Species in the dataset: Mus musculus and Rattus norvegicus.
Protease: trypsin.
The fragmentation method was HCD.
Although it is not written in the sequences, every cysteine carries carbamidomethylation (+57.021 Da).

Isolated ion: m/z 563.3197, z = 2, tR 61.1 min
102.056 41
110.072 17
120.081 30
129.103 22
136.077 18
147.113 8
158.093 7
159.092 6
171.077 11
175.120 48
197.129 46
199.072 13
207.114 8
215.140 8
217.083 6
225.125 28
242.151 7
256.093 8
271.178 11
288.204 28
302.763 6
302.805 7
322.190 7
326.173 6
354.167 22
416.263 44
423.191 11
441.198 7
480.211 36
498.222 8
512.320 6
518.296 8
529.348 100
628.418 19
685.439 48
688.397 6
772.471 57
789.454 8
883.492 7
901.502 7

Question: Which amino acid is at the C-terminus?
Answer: R, that is, arginine.

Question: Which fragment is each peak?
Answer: y1 +R (175.120) | y2 +I (288.204) | y3 +Q (416.263) | y4 +L (529.348) | y5 +V (628.418) | y6 +G (685.439) | y7 +S (772.471) | b2 +(-17.03)-QL (225.125) | b3 +E (354.167) | b4 +S (441.198) | b5 +G (498.222) | y1-NH3 (158.093) | y2-NH3 (271.178) | y4-NH3 (512.320) | b2-H2O (207.114) | b4-H2O (423.191) | b5-H2O (480.211) | a2 (197.129) | a3 (326.173) | internal ES-H2O (199.072) | internal ES (217.083) | internal LQ (242.151) | Imm-E (102.056)

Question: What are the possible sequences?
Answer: {"(-17.03)-QLESGVLQIR": 0.99}

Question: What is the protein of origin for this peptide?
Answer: Roundabout homolog 1 (Robo1, O89026, Mus musculus), residues 465 to 474; it is shared, with other genes numbering 1.

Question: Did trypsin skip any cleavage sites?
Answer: Missed sites: 0.

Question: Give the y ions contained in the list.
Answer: y1, y2, y3, y4, y5, y6 and y7.